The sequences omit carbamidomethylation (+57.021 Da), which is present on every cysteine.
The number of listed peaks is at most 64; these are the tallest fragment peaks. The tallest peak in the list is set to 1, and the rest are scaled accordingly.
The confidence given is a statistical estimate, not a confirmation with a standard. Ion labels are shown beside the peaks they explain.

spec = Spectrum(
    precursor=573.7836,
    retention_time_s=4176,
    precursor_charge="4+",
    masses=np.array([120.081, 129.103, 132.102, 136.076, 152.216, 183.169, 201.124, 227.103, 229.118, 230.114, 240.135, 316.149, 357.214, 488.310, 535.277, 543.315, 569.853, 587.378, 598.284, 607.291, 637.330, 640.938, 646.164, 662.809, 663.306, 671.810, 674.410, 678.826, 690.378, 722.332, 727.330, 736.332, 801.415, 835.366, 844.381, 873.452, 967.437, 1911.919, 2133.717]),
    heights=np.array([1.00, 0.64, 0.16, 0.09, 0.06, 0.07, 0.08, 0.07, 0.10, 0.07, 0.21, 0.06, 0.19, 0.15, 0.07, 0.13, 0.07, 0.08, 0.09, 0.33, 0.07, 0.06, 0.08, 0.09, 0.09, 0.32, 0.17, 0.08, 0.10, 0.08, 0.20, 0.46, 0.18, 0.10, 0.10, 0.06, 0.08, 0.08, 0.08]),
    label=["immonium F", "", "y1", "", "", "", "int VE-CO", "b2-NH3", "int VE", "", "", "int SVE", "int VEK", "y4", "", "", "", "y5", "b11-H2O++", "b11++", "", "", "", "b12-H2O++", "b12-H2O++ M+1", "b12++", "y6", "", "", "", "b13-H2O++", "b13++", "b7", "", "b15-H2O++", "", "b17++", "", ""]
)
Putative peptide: DKKKDGEPEGEEEFSVEKVL [90%]
Modified residues: none | Formula: C99H158N24O38 | Precursor error: -5.1 ppm | Share of listed intensity explained: 64% | Bonds covered: 9 of 19 | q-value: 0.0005 | Taxon: Trichoplusia ni | Stretches of unproven order: D1-E7, P8-E11, K18-V19

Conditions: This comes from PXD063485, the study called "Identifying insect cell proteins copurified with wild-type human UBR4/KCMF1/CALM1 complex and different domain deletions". The biological source of the sample is Trichoplusia ni. Sample details: strain: High Five cells; material: purified recombinant human UBR4/KCMF1/CALM1 complex with copurified insect proteins; extract: HisTrap affinity and size-exclusion purification. The proteins had been digested by Asp-N. The spectra come from Orbitrap Exploris 480, and fragmentation was by HCD.